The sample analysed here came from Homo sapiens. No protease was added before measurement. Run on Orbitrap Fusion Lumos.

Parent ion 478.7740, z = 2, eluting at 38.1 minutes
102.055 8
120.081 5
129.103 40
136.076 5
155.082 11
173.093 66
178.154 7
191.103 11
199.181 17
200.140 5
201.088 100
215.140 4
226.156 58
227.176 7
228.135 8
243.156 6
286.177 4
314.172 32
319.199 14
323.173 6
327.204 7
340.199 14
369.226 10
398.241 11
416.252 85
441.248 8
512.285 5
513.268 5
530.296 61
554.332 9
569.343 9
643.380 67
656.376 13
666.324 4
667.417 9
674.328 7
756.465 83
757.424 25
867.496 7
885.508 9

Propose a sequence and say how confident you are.
AEIINPKTA (prob. 0.99)

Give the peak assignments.
102.055 (imm(E)), 173.093 (a2), 191.103 (y2), 199.181 (int II-CO), 200.140 (int IN-CO), 201.088 (b2), 226.156 (int PK), 227.176 (int II), 228.135 (int IN), 286.177 (a3), 314.172 (b3), 319.199 (y3), 327.204 (int PKT), 340.199 (int NPK), 398.241 (y4-H2O), 416.252 (y4), 441.248 (int NPKT), 512.285 (y5-H2O), 513.268 (y5-NH3), 530.296 (y5), 643.380 (y6), 756.465 (y7), 867.496 (b8), 885.508 (y8)

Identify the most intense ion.
m/z 201.088 is identified as b2, representing the first 2 residues (AE), charge 1+.